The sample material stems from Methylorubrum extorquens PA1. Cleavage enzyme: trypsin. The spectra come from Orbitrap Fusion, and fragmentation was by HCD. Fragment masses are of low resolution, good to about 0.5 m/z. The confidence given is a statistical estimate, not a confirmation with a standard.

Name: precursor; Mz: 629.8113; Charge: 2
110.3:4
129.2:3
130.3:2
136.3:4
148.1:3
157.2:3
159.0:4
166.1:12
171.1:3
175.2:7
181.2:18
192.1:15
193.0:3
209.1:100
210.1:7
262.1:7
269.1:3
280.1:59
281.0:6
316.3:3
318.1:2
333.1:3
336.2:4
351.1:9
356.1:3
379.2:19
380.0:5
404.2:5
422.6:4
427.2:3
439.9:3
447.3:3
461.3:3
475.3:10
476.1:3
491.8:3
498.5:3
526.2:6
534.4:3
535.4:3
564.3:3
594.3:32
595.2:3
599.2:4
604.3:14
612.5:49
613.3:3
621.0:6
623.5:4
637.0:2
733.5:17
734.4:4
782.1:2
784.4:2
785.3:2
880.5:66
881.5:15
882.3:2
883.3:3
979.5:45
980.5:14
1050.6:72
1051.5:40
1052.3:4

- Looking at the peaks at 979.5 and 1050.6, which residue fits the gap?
  Observed difference: 71.1. Matching residue: alanine (A). Residue mass: 71.0.

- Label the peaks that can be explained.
  * 157.2 = y1-H2O
* 175.2 = y1
* 181.2 = a2
* 192.1 = b2-NH3
* 209.1 = b2
* 262.1 = b3-H2O
* 280.1 = b3
* 316.3 = y3-NH3
* 333.1 = y3
* 351.1 = a4
* 379.2 = b4
* 380.0 = b4 isotope
* 404.2 = y4
* 475.3 = y5
* 476.1 = y5 isotope
* 526.2 = b5
* 594.3 = y11++
* 604.3 = y6
* 733.5 = y7
* 734.4 = y7 isotope
* 784.4 = b7
* 880.5 = y8
* 881.5 = y8 isotope
* 979.5 = y9
* 980.5 = y9 isotope
* 1050.6 = y10
* 1051.5 = y10 isotope

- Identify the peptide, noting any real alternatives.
  AHAVFEEAAGTR
Confidence: very high
Runners-up: none